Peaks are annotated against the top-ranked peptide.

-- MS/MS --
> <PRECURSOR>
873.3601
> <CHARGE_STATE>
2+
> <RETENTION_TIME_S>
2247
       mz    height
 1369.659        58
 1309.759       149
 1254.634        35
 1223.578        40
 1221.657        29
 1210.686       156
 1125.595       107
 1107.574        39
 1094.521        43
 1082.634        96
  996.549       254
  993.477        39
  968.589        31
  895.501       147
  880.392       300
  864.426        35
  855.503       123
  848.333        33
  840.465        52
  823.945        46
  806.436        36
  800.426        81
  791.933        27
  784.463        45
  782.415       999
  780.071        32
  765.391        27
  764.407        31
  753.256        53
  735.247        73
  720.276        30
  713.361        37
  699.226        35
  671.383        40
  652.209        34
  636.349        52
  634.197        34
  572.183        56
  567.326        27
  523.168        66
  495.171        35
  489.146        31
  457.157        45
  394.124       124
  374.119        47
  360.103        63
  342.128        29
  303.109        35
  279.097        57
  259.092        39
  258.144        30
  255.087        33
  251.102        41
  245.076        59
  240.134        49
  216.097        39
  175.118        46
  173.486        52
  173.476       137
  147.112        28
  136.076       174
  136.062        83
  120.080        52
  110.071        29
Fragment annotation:
ion	m/z
y(8)	880.39
y(9)	993.48
y(10)	1094.52
b(2)	279.10
b(3)	394.12
b(4)	523.17
b(5)	652.21
b(6)	753.26
y(3)-H3PO4	216.10
y(8)-H3PO4	782.42
y(9)-H3PO4	895.50
y(10)-H3PO4	996.55
y(11)-H3PO4	1125.60
y(12)-H3PO4	1254.63
y(13)-H3PO4	1369.66
b(5)-H2O	634.20
b(6)-H2O	735.25
b(7)-H2O	848.33
a(2)	251.10
a(4)	495.17
int. DE	245.08
int. EE	259.09
int. DDE	360.10
int. DEE	374.12
int. DDEE	489.15
int. PLRAE	567.33
immonium Y	136.08
Peptide: YDDEETIPLRAES(ph)AG
Confidence in the match: fairly high, 90%
Modified residues: phosphorylation on S13; Chemical formula: C70H109N18O32P; Calculated monoisotopic mass: 1744.7193 Da; Matched intensity: 60%; Bonds covered: 6 of 14; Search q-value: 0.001; Precursor neutral mass: 1744.706 Da

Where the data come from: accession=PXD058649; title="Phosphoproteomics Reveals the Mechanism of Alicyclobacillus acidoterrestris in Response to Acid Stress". Sample organism: Alicyclobacillus acidoterrestris. Recorded for this sample: material: cells; medium: AAM medium. Digestion protease: trypsin. The peptide ions were fragmented by HCD; the mass spectrometer was Q Exactive HF.